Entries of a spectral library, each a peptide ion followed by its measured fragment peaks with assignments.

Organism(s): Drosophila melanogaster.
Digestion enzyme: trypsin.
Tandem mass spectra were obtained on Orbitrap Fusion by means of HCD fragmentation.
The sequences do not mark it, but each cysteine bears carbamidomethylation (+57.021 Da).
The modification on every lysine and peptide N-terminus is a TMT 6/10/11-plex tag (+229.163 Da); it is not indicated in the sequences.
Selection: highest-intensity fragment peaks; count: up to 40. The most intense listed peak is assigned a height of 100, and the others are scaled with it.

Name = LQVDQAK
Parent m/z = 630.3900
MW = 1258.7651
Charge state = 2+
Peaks
173.149 [5]
175.156 [4]
176.160 [7]
186.153 [4]
188.159 [7]
230.169 [100] (tag ion)
244.092 [3] (int DQ)
315.259 [26] (a(1))
343.161 [3] (int QVD)
343.254 [39] (b(1))
376.275 [27] (y(1))
443.317 [8] (a(2))
447.312 [19] (y(2))
471.312 [45] (b(2))
542.386 [8] (a(3))
557.362 [3] (y(3)-H2O)
558.344 [11] (y(3)-NH3)
570.381 [13] (b(3))
575.371 [39] (y(3))
587.407 [3]
613.424 [3]
621.876 [5] (p-NH3²⁺)
685.407 [54] (b(4))
690.397 [27] (y(4))
702.433 [4]
785.472 [6] (a(5))
789.466 [22] (y(5))
813.466 [20] (b(5))
856.508 [4] (a(6))
884.503 [12] (b(6))
899.514 [4] (y(6)-H2O)
900.498 [7] (y(6)-NH3)
902.513 [7]
917.524 [24] (y(6))
1030.609 [13]
1084.623 [7]
1087.630 [4]
1101.646 [41]
1104.655 [24]
1105.652 [24]
Certainty: 99%

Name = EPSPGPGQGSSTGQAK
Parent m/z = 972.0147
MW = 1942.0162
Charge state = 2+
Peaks
138.055 [22]
143.117 [11]
176.160 [14]
219.971 [11]
227.957 [44]
227.967 [22]
230.170 [100] (tag ion)
331.218 [42] (a(1))
359.213 [85] (b(1))
376.275 [34] (y(1))
377.896 [11]
440.028 [12]
447.312 [25] (y(2))
515.303 [20] (a(3))
543.297 [34] (b(3))
563.254 [11]
624.332 [24]
632.392 [17] (y(4))
633.394 [18]
662.938 [13]
692.855 [14]
697.369 [14] (b(5))
700.868 [18] (y(13)²⁺)
701.372 [53]
733.435 [11] (y(5))
734.443 [15]
744.760 [11]
772.384 [25]
894.663 [13]
964.526 [28] (y(8))
1095.885 [17]
1122.074 [11]
1304.683 [13]
1360.632 [13]
1400.731 [13] (y(13))
1401.740 [62]
1585.819 [32]
1785.896 [21]
1788.929 [13]
1912.665 [11]
Certainty: 99%

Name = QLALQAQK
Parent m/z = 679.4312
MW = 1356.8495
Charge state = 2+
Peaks
110.071 [4]
124.639 [4]
136.075 [5]
173.149 [5]
175.156 [4]
176.159 [10]
176.825 [4]
188.159 [5]
227.963 [12]
230.170 [76] (tag ion)
287.191 [11]
303.223 [14]
318.601 [5]
330.234 [9] (a(1))
331.217 [56]
358.228 [18] (b(1))
376.275 [14] (y(1))
466.286 [16]
471.313 [15] (b(2))
494.281 [22]
523.308 [4]
542.348 [19] (b(3))
551.302 [88]
551.337 [7]
562.318 [5]
575.371 [11] (y(3))
580.328 [38]
608.324 [100]
655.434 [14] (b(4))
703.432 [6] (y(4))
783.493 [13] (b(5))
816.517 [8] (y(5))
887.551 [13] (y(6))
1000.639 [6] (y(7))
1199.724 [8]
1200.725 [11]
1203.737 [4]
1212.866 [4]
1267.594 [4]
1342.032 [4]
Certainty: 99%